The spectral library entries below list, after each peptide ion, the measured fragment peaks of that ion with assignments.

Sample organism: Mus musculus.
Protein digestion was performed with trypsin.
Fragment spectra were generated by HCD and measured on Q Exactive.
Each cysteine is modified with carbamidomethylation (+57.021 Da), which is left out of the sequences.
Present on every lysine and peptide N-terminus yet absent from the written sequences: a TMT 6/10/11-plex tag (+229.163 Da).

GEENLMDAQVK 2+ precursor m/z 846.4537
175.119	5%
175.156	4%
176.160	6%
186.153	6%
188.160	12%
230.170	100% (cleaved tag)
248.181	4%
259.197	6% (a1)
287.192	14% (b1)
376.276	81% (y1)
388.239	21% (a2)
416.234	34% (b2)
475.345	33% (y2)
517.282	16% (a3)
545.277	30% (b3)
562.304	4%
586.376	6% (y3-NH3)
603.403	11% (y3)
631.325	8% (a4)
659.320	55% (b4)
674.440	62% (y4)
744.409	20% (a5)
772.404	28% (b5)
789.467	14% (y5)
837.945	10% (p-NH3++)
903.444	16% (b6)
920.511	13% (y6)
1001.450	5% (b7-NH3)
1018.472	63% (b7)
1033.590	5% (y7)
1089.512	11% (b8)
1106.537	4%
1147.636	4% (y8)
1217.569	16% (b9)
1316.636	5% (b10)
1317.635	5% (b10 M+1)
1517.758	4%
1534.780	11%
1535.782	13%
1536.788	15%
Probability: 0.99

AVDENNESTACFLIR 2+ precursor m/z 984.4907
110.072	34%
120.081	10% (imm. F)
153.077	16%
164.118	6%
175.119	28% (y1)
176.160	5%
181.072	32%
188.160	11%
195.077	5%
209.140	9%
230.171	100% (cleaved tag)
235.119	12%
237.135	10%
263.114	5%
273.213	28% (a1)
280.141	16%
301.208	51% (b1)
372.282	8% (a2)
376.276	19%
382.187	10%
400.276	21% (b2)
414.292	5%
488.269	5%
490.319	19%
501.241	7%
515.303	53% (b3)
561.357	24%
605.346	5%
644.345	8% (b4)
674.442	8%
758.390	7% (b5)
844.445	5%
872.433	7% (b6)
967.504	8% (y8)
975.975	5% (p-NH3++)
1001.476	7% (b7)
1118.623	5%
1451.760	6%
1454.684	8%
1811.852	6%
Probability: 0.99

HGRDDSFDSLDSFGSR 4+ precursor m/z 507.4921
103.055	7%
112.087	6% (imm. R-NH3)
116.071	9%
120.081	100% (imm. F)
156.077	6%
157.061	6%
158.093	21% (y1-NH3)
173.129	10%
175.072	8% (int. DS-CO)
175.119	38% (y1)
188.128	8%
203.067	8% (int. DS)
207.113	21%
230.171	22% (cleaved tag)
245.125	6% (y2-NH3)
254.125	6%
262.151	7% (y2)
284.136	7%
302.147	10% (y3-NH3)
319.173	73% (y3)
348.194	16% (b4++)
356.707	6%
367.230	15% (b1)
369.715	6%
397.193	7% (b5-NH3++)
405.707	59% (b5++)
440.218	11% (b6-H2O++)
449.223	23% (b6++)
466.242	28% (y4)
522.758	14% (b7++)
531.271	12%
544.279	7%
553.274	38% (y5)
571.766	6%
580.271	95% (b8++)
609.790	9%
614.782	31% (b9-H2O++)
623.787	24% (b9++)
650.290	12% (y6-H2O)
668.301	27% (y6)
Probability: 0.99